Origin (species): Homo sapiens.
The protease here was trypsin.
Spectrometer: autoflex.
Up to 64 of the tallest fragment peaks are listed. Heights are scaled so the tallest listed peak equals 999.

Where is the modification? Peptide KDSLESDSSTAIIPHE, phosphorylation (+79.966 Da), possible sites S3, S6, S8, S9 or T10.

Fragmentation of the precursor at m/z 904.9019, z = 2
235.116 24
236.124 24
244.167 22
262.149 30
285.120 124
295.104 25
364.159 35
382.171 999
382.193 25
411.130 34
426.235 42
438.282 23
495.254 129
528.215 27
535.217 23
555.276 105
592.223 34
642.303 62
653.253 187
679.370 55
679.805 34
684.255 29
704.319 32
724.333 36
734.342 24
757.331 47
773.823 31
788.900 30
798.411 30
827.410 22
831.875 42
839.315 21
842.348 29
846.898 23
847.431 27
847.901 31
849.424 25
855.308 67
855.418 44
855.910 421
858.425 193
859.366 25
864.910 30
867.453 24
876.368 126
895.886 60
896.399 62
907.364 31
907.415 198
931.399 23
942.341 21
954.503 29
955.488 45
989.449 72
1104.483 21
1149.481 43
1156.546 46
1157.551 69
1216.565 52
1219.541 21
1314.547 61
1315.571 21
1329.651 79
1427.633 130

The evidence from b3 at 411.130, b5 at 653.253 and y11 at 1156.546 fits S3 and not S6. Looking at b5 at 653.253, b7 at 855.308 and y11 at 1156.546, the match is with S3, not with S8. S3 accounts for b5 at 653.253, b7 at 855.308 and y11 at 1156.546, which S9 cannot do. The site is S3: KDS(ph)LESDSSTAIIPHE.

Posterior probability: 0.99
Peak assignments:
PH internal	235.116
y2	285.120
y3-H2O	364.159
y3	382.171
b3	411.130
b4-H3PO4	426.235
y4	495.254
b5-H3PO4	555.276
b11-H2O(2+)	592.223
b6-H3PO4	642.303
b5	653.253
y6	679.370
y14-H3PO4(2+)	734.342
b7-H3PO4	757.331
b7	855.308
prec-H3PO4(2+)	855.910
y8	867.453
prec-H2O(2+)	895.886
prec-NH3(2+)	896.399
b9-H3PO4	931.399
b8	942.341
y9	954.503
y11	1156.546
b12-H3PO4	1216.565
b12	1314.547
b13-H3PO4	1329.651
b13	1427.633